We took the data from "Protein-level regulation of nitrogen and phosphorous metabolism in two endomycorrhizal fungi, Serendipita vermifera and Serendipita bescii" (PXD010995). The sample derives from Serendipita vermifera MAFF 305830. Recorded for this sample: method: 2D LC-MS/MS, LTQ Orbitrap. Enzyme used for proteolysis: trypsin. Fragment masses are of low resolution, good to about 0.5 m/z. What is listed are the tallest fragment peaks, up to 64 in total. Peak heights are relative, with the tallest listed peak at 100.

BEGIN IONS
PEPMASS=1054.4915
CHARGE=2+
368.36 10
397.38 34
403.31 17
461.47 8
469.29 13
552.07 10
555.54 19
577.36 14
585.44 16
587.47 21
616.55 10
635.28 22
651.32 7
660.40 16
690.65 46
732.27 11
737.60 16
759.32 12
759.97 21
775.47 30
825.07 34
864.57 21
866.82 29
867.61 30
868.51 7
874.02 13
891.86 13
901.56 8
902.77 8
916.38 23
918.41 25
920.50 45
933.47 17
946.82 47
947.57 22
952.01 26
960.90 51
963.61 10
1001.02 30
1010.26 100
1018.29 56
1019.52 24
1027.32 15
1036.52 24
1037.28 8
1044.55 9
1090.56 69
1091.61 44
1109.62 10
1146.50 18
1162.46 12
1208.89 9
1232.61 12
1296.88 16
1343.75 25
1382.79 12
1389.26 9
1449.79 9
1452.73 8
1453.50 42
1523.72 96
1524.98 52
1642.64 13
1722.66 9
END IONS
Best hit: SGEEKESEAAPEHAAPAEVVA
Estimated confidence: near certain, 99%
Modified residues: none | Chemical formula: C88H138N24O36 | Calculated mass: 2106.9706 Da | Precursor mass error: -1.0 ppm | Bond coverage: 9 of 20 | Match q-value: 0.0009 | Species: Serendipita vermifera | Neutral mass: 2106.968 Da
Peak labels: 1010.26 -> b20 2+, 1523.72 -> b15, 1090.56 -> y11, 1018.29 -> b10, 1091.61 -> y11 isotope, 1343.75 -> y14-H2O, 947.57 -> b9, 864.57 -> y9, 403.31 -> b4, 660.40 -> b6, 585.44 -> y6, 1232.61 -> y13, 1452.73 -> b14